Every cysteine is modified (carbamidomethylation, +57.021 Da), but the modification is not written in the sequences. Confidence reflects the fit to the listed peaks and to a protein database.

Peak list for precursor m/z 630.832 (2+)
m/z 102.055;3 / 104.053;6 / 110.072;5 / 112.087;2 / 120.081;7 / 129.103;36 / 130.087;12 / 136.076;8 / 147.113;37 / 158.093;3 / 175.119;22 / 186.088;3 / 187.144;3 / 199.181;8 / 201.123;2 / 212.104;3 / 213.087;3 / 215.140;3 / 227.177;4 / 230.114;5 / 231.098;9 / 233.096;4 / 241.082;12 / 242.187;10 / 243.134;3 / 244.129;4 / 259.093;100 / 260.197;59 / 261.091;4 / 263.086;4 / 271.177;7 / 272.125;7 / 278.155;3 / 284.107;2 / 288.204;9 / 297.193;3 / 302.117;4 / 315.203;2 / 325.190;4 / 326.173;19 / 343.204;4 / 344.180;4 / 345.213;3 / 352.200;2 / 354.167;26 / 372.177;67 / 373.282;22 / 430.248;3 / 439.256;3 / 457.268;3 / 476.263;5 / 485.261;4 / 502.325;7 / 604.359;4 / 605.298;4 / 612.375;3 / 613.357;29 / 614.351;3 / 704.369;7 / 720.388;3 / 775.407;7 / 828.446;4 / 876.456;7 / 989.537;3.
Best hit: DGVLTAVSTGGQR
P(correct): 75%
Neutral mass: 1259.649 Da
Fragment ions:
112.09  immonium R-NH3
158.09  y(1)-NH3
175.12  y(1)
244.13  a(3)
272.13  b(3)
605.30  y(6)
704.37  y(7)
775.41  y(8)
876.46  y(9)
989.54  y(10)

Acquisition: Taxon: Neurospora crassa. Cleaved with trypsin. Data acquired on Q Exactive.